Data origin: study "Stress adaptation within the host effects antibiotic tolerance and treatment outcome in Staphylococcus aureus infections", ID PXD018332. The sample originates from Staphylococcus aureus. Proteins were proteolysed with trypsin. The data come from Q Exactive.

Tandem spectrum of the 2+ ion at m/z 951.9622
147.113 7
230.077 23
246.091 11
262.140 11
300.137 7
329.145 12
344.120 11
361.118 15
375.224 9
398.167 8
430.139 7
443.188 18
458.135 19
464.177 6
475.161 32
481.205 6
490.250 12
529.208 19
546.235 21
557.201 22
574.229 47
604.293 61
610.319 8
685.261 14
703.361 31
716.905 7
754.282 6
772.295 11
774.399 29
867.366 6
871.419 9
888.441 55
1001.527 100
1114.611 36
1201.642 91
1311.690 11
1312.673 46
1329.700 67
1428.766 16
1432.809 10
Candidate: MNDNVQSIINAVNDLDK (confidence 0.99)
Mods: none; Molecular formula: C78H131N23O30S; Mass error: -2.9 ppm; Precursor neutral mass: 1901.910 Da; Order not fixed by the main ion series: M1-N2
Assignments: 147.113 -> y1 | 262.140 -> y2 | 375.224 -> y3 | 490.250 -> y4 | 604.293 -> y5 | 703.361 -> y6 | 774.399 -> y7 | 888.441 -> y8 | 1001.527 -> y9 | 1114.611 -> y10 | 1201.642 -> y11 | 1329.700 -> y12 | 1428.766 -> y13 | 246.091 -> b2 | 361.118 -> b3 | 475.161 -> b4 | 574.229 -> b5 | 871.419 -> y8-17 | 1311.690 -> y12-18 | 1312.673 -> y12-17 | 458.135 -> b4-17 | 557.201 -> b5-17 | 685.261 -> b6-17 | 772.295 -> b7-17 | 546.235 -> a5 | 230.077 -> int. ND | 329.145 -> int. DNV | 344.120 -> int. NDN | 443.188 -> int. NDNV